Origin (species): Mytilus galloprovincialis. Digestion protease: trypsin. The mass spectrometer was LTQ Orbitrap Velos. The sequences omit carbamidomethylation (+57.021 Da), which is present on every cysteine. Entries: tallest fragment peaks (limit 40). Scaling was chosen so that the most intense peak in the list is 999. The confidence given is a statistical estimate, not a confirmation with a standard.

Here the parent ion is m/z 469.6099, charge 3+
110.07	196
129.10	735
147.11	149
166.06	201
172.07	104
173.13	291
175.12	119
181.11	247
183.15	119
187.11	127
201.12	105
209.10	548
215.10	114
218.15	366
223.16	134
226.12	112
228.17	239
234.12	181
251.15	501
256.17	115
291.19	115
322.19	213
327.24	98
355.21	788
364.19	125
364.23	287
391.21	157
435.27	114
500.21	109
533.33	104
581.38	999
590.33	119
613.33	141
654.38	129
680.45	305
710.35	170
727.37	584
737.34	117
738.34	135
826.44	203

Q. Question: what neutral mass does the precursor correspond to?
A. (m/z − 1.00728) × 3 = 1405.808 Da.

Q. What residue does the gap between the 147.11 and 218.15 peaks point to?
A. They sit 71.04 apart, and that matches alanine (A) (residue mass 71.04).

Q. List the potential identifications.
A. VKVDNGNVIIHAK 0.99

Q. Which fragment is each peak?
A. 110.07 (imm(H)), 129.10 (y1-H2O), 147.11 (y1), 172.07 (internal NG), 181.11 (internal HA-CO), 187.11 (internal VD-CO), 201.12 (y2-NH3), 209.10 (internal HA), 215.10 (internal VD), 218.15 (y2), 223.16 (internal IH-CO), 228.17 (b2), 251.15 (internal IH), 291.19 (y5(2+)), 322.19 (internal IHA), 327.24 (b3), 355.21 (y3), 364.19 (b7(2+)), 364.23 (internal IIH), 435.27 (internal IIHA), 581.38 (y5), 590.33 (y11(2+)), 613.33 (b6), 654.38 (y12(2+)), 680.45 (y6), 710.35 (b7-NH3), 727.37 (b7), 826.44 (b8)

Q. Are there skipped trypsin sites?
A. 1, C-terminal to K2.

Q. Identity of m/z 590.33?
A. The m/z 590.33 peak is y11(2+), meaning the last 11 residues (VDNGNVIIHAK), charge 2+.

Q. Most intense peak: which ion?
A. The peak at m/z 581.38 belongs to y5, i.e. the last 5 residues (IIHAK), charge 1+.